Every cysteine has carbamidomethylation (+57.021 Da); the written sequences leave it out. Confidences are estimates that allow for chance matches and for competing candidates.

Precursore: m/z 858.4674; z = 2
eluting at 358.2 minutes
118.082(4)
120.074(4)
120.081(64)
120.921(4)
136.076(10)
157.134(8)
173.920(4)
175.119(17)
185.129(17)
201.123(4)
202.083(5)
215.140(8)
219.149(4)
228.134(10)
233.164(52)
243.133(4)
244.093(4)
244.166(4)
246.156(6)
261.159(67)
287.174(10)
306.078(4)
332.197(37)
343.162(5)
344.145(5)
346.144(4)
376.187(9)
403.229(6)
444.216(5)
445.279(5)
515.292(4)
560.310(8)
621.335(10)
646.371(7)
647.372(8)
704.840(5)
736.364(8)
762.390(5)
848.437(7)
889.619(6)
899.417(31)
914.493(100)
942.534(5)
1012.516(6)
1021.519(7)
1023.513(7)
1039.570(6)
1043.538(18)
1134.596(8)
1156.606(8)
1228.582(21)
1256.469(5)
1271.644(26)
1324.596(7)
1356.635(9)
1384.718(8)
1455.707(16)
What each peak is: 175.12 = y1 +R | 403.23 = y3 +EV | 914.49 = y8 | 1043.54 = y9 +E | 1156.61 = y10 +L | 1271.64 = y11 +D | 1384.72 = y12 +I | 185.13 = b2 +AL | 332.20 = b3 +F | 445.28 = b4 +I | 560.31 = b5 +D | 157.13 = a2 | 201.12 = internal TV | 215.14 = internal LE-CO | 233.16 = internal LF-CO | 243.13 = internal LE | 261.16 = internal LF | 344.15 = internal VDE | 376.19 = internal FID | 120.08 = immonium F
Ranked matches:
- ALFIDLEPTVVDEVR	almost certain
Molecular formula: C78H126N18O25 | Precursor error: +3.6 ppm | Matched intensity: 63% | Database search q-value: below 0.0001 | From protein: Tubulin alpha chain (TRIADDRAFT_54914, B3RTC5) | Measured neutral mass: 1714.920 Da

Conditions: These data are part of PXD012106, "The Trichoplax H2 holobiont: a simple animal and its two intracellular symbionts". Organism(s): Trichoplax sp. H2. Conditions of this sample: material: whole animals. Protease for the digest: trypsin. Measured on Q Exactive (HCD).